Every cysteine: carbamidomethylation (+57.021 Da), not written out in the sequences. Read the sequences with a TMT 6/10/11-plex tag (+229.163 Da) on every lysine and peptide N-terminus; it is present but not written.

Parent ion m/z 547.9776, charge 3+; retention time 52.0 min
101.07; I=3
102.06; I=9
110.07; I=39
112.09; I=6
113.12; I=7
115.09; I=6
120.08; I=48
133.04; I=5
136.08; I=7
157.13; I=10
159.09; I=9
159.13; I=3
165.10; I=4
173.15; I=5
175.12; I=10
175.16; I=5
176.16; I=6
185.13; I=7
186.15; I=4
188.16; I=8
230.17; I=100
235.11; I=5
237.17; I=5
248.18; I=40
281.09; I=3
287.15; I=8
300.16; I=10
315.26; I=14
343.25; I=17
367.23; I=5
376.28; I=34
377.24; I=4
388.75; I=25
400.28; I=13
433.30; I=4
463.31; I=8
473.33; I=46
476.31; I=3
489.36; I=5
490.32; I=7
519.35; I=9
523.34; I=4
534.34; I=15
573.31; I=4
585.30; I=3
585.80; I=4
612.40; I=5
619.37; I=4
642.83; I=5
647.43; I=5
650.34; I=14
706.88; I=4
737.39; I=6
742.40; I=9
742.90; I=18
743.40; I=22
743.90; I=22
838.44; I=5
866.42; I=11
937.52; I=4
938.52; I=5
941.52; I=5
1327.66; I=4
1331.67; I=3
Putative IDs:
1) IFCSEFRPK, probability 99%
Elemental formula: C70[13C]8H122N16[15N]2O18S
Calculated mass: 1640.9114 Da
Intensity explained: 49%
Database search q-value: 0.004
Observed mass: 1640.911 Da
Termini: one end was not made by the enzyme
Order not fixed by the main ion series: C3-S4, F6-R7
Ion assignments:
101.07; I=3 <n/a>
102.06; I=9 <immonium E>
110.07; I=39 <n/a>
112.09; I=6 <immonium R-NH3>
113.12; I=7 <n/a>
115.09; I=6 <n/a>
120.08; I=48 <immonium F>
133.04; I=5 <immonium C(cam)>
136.08; I=7 <n/a>
157.13; I=10 <n/a>
159.09; I=9 <n/a>
159.13; I=3 <n/a>
165.10; I=4 <n/a>
173.15; I=5 <n/a>
175.12; I=10 <n/a>
175.16; I=5 <n/a>
176.16; I=6 <n/a>
185.13; I=7 <n/a>
186.15; I=4 <n/a>
188.16; I=8 <n/a>
230.17; I=100 <intact tag>
235.11; I=5 <n/a>
237.17; I=5 <y2++>
248.18; I=40 <n/a>
281.09; I=3 <n/a>
287.15; I=8 <n/a>
300.16; I=10 <n/a>
315.26; I=14 <a1>
343.25; I=17 <b1>
367.23; I=5 <n/a>
376.28; I=34 <y1>
377.24; I=4 <n/a>
388.75; I=25 <y4++>
400.28; I=13 <n/a>
433.30; I=4 <n/a>
463.31; I=8 <n/a>
473.33; I=46 <y2>
476.31; I=3 <n/a>
489.36; I=5 <n/a>
490.32; I=7 <b2>
519.35; I=9 <n/a>
523.34; I=4 <n/a>
534.34; I=15 <n/a>
573.31; I=4 <n/a>
585.30; I=3 <b7++>
585.80; I=4 <b7++ isotope>
612.40; I=5 <y3-NH3>
619.37; I=4 <n/a>
642.83; I=5 <n/a>
647.43; I=5 <n/a>
650.34; I=14 <y8++>
706.88; I=4 <n/a>
737.39; I=6 <b4>
742.40; I=9 <n/a>
742.90; I=18 <n/a>
743.40; I=22 <n/a>
743.90; I=22 <n/a>
838.44; I=5 <a5>
866.42; I=11 <b5>
937.52; I=4 <n/a>
938.52; I=5 <n/a>
941.52; I=5 <n/a>
1327.66; I=4 <n/a>
1331.67; I=3 <n/a>

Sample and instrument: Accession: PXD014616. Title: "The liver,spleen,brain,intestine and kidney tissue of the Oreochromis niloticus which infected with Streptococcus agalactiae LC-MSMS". Species: Oreochromis niloticus niloticus. Conditions of this sample: fraction: 10. Digestion enzyme: trypsin. Fragmentation: HCD; instrument: Q Exactive.